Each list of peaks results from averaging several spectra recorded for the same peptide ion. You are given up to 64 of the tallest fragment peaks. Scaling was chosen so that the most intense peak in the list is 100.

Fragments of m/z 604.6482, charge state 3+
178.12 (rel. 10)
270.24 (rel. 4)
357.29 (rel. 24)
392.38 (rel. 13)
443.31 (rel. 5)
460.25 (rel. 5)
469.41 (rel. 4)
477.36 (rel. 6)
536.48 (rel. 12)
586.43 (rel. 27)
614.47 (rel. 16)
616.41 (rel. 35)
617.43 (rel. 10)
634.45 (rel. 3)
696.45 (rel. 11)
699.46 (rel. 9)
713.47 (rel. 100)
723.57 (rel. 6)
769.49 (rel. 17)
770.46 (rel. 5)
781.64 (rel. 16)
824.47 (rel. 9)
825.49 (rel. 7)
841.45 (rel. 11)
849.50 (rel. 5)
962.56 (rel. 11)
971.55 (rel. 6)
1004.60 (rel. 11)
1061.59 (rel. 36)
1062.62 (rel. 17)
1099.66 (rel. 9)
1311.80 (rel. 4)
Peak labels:
m/z 616.41: y5+
m/z 713.47: y6+
m/z 357.29: y6++
m/z 841.45: y7+
m/z 1004.60: y8+
m/z 1061.59: y9+
m/z 1311.80: y11+
m/z 781.64: y13++
m/z 614.47: b5+
m/z 270.24: b7+++
m/z 971.55: b8+
m/z 1099.66: b9+
m/z 696.45: y6-NH3+
m/z 824.47: y7-NH3+
m/z 477.36: b8-H2O++
m/z 586.43: a5+
m/z 723.57: a6+
m/z 617.43: y5+ iso1
m/z 1062.62: y9+ iso1
Likeliest peptide: HLIHLHGYQPPNETR
How sure: confident
PTMs: none | Calculated mass: 1810.9227 Da | Bonds covered: 8 of 14

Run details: Sample source (organism): Zea mays. Fragmentation was carried out by HCD. Fragments were measured at unit resolution, so match them within 0.5 m/z.